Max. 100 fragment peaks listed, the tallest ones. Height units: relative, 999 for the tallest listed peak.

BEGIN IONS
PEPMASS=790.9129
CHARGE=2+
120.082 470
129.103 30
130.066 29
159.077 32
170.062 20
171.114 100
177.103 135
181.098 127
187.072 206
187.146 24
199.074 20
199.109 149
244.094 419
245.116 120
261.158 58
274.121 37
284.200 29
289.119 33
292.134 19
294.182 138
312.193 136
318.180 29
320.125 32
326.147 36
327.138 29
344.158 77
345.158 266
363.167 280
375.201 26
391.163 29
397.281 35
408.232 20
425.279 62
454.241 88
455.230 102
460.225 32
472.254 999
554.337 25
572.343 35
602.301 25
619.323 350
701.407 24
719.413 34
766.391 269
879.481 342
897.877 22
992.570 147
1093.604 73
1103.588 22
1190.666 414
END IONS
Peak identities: {"472.254": "y(5)", "120.082": "F immonium", "244.094": "b(3)", "1190.666": "y(11)", "619.323": "y(6)", "879.481": "y(8)", "363.167": "a(4)", "766.391": "y(7)", "187.072": "b(2)", "199.109": "internal-PT", "992.570": "y(9)", "294.182": "internal-PTI-H2O", "312.193": "internal-PTI", "181.098": "internal-PT-H2O", "455.230": "y(5)-NH3", "171.114": "internal-PT-CO", "1093.604": "y(10)", "425.279": "internal-PTIL", "261.158": "y(2)", "326.147": "internal-PGGN", "572.343": "internal-PTILF", "719.413": "internal-PTILFF", "159.077": "a(2)", "320.125": "internal-DGF", "129.103": "y(1)-H2O", "318.180": "y(3)", "391.163": "b(4)", "375.201": "y(4)", "602.301": "y(6)-NH3", "408.232": "internal-LFF"}
Best hit: ADGFPTILFFPGGNK (0.99)
PTMs: none
Monoisotopic mass: 1579.8035 Da
Mass error: +4.9 ppm
Protein's organism: Arabidopsis thaliana
Neutral mass: 1579.811 Da
Residues whose order the peaks leave open: A1-D2, N14-K15

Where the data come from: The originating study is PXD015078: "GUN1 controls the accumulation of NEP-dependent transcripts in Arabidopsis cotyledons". The biological source of the sample is Arabidopsis thaliana. Experimental condition: strain: Col-0; genotype: wild type; material: seedlings (cotyledons); treatment: lincomycin; time: 6 days after sowing; extract: soluble protein fraction. The peptides result from digestion with trypsin. Data were collected on Q Exactive.